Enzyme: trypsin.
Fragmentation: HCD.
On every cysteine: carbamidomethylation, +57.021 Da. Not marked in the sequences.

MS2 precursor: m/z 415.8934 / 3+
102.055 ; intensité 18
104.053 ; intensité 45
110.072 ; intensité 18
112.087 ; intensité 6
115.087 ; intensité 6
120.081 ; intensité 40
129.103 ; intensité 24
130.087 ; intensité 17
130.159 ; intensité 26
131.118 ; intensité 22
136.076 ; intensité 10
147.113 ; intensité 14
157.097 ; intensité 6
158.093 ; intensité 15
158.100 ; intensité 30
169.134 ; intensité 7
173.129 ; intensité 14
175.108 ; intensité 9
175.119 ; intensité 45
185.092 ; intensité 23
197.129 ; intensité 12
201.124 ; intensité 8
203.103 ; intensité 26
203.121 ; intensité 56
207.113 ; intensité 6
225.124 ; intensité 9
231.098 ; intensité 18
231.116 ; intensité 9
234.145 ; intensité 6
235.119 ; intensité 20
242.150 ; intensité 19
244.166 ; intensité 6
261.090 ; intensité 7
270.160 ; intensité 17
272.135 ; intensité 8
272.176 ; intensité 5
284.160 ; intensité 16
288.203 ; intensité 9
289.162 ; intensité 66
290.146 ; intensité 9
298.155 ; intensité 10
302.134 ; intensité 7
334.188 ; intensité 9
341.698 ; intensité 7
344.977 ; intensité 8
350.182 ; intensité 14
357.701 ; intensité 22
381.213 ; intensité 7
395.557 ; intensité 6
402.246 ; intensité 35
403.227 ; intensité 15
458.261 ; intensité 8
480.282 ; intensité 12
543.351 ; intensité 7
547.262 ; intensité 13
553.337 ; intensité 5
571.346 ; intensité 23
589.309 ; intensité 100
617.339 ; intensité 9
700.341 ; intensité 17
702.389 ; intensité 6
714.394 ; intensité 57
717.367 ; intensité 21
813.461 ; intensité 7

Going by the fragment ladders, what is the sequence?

In neutral form, the 3+ precursor at m/z 415.8934 has a mass of 1244.658 Da.

y series from the C-terminal end, starting value H2O + H+ (19.018):
y1 147.113: +128.095 = K
y2 234.145: +87.032 = S
y3 381.213: +147.068 = F
y4 480.282: +99.069 = V
y5 617.339: +137.057 = H
y6 714.394: +97.055 = P
y7 813.461: +99.067 = V
Spacing between the final y ion and MH+: 432.20 = a gap, not read here

From these steps alone: [gap 432.20]VPHVFSK.

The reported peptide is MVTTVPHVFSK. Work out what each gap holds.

MVTT accounts for the 432.20 gap (calc. 432.204).
Peptide mass: 1244.659 Da (calculated).

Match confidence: very strong
Fragment matches: 714.394 -> y6, 203.121 -> a2, 104.053 -> immonium M, 120.081 -> immonium F, 129.103 -> y1-H2O, 357.701 -> y6^2, 110.072 -> immonium H, 130.087 -> y1-NH3, 147.113 -> y1, 480.282 -> y4, 334.188 -> int VPH, 231.116 -> b2, 617.339 -> y5, 813.461 -> y7, 381.213 -> y3, 234.145 -> y2